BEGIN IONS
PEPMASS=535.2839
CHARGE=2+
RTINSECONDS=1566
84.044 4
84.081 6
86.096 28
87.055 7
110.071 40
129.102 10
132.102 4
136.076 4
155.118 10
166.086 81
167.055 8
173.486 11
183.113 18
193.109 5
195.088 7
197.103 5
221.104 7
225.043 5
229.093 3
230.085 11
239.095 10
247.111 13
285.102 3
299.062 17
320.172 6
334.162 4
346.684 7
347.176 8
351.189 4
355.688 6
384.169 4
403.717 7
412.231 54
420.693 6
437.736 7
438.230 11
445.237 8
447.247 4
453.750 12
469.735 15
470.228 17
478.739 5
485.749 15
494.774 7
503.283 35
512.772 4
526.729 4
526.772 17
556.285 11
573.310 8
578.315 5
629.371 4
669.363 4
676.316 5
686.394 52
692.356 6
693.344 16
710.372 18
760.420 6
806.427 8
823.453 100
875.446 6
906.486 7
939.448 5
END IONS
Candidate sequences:
* VM(+15.99)HGRLNNI - 0.99
Modified residues: oxidation on M2; Theoretical neutral mass: 1068.5498 Da; Error: +3.2 ppm; Intensity explained: 62%; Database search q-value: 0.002; Protein: Rabankyrin-5 (ANKFY1, Q9P2R3); Species: Homo sapiens; Order taken from the database: R5-L6
Fragment ions:
86.096: L/I immonium
87.055: N immonium
110.071: H immonium
132.102: y1
183.113: b2-CH4SO
195.088: internal HG
229.093: internal NN
247.111: b2
285.102: internal M(+15.99)H
320.172: b3-CH4SO
346.684: b6-H2O++
347.176: b6-NH3++
351.189: internal HGR
355.688: b6++
384.169: b3
403.717: y7-NH3++
412.231: y7++
453.750: y8-CH4SO++
469.735: b8++
485.749: y8++
503.283: precursor-CH4SO++
526.772: precursor-NH3++
629.371: y5
669.363: y6-NH3
686.394: y6
693.344: b6-NH3
710.372: b6
760.420: b7-CH4SO
806.427: y7-NH3
823.453: y7
906.486: y8-CH4SO

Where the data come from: The sample was taken from Homo sapiens. The sample: run type: fraction series; strain: SK-N-MC expressing HLA-A*02:01; material: cells; health: Ewing sarcoma; treatment: interferon gamma; dose: 100 IU/mL; time: 24 h; extract: HLA class I peptides (bb7.2 immunoprecipitation); fraction: 4. The samples were not digested with a protease. Setup: Orbitrap Fusion, HCD.